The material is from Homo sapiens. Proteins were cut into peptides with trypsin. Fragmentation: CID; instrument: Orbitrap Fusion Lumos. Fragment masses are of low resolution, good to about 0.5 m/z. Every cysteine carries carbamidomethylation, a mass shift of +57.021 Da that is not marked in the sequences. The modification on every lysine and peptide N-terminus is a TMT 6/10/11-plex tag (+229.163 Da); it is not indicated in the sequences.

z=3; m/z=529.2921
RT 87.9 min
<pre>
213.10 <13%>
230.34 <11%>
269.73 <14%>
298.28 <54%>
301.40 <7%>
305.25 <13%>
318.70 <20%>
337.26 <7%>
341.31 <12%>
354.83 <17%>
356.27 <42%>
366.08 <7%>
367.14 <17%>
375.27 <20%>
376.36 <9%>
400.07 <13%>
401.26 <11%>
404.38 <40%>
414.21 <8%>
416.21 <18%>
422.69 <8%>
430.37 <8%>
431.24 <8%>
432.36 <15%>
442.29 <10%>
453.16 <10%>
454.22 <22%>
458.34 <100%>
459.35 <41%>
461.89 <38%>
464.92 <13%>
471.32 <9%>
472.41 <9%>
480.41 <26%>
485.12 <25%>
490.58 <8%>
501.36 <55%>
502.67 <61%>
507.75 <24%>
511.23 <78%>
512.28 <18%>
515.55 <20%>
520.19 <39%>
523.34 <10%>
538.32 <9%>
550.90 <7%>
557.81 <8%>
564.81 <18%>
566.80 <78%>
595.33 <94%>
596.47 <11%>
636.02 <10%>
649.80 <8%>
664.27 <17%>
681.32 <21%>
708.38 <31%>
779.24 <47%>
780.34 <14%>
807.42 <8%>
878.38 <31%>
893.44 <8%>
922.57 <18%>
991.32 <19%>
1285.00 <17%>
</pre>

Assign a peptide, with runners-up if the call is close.
GS[+79.9663]PIDVLHGLIR - firm, 99%

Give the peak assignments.
mz,ion
458.34,y4
595.33,y5
298.28,y5^2+
708.38,y6
354.83,y6^2+
807.42,y7
404.38,y7^2+
922.57,y8
461.89,y8^2+
566.80,y10^2+
454.22,b2
664.27,b4
779.24,b5
878.38,b6
991.32,b7
564.81,b8^2+
649.80,b10^2+
356.27,b2-H3PO4
681.32,b5-H3PO4
893.44,b7-H3PO4
459.35,y4 M+1
596.47,y5 M+1
780.34,b5 M+1

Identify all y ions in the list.
y4, y5, y6, y7, y8 and y10.